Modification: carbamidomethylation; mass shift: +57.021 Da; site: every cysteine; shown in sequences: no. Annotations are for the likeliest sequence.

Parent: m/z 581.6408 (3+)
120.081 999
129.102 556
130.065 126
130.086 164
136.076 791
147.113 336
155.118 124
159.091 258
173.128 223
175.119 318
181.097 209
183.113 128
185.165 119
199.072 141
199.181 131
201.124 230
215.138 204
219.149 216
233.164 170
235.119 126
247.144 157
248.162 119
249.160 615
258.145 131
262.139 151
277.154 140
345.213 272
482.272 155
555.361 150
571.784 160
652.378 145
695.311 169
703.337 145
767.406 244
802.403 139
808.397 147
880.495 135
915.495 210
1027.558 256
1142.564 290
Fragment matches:
- 147.11: y1 +K
- 248.16: y2 +T
- 345.21: y3 +P
- 482.27: y4 +H
- 652.38: y6 +GI
- 767.41: y7 +D
- 880.50: y8 +I
- 1027.56: y9 +F
- 201.12: b2 +IS
- 129.10: y1-H2O
- 130.09: y1-NH3
- 183.11: b2-H2O
- 173.13: a2
- 120.08: imm F
Candidate: ISSNNSLFIDGIHPTK [firm]
Mods: none
Molecular formula: C77H123N21O25
Calculated monoisotopic mass: 1741.8999 Da
Precursor mass error: +0.4 ppm
Share of listed intensity explained: 42%
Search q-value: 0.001
Residues the ladder does not order: I1-S2, S3-L7, G11-I12

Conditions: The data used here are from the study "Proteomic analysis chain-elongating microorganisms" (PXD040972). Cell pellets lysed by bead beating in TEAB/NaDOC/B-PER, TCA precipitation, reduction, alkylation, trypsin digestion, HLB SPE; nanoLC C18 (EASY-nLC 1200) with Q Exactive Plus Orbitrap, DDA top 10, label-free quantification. Recorded for this sample: organism: Clostridium kluyveri-dominated enrichment culture; material: cell pellet; medium: mineral medium. Cleaved with trypsin. The experiment used HCD for fragmentation.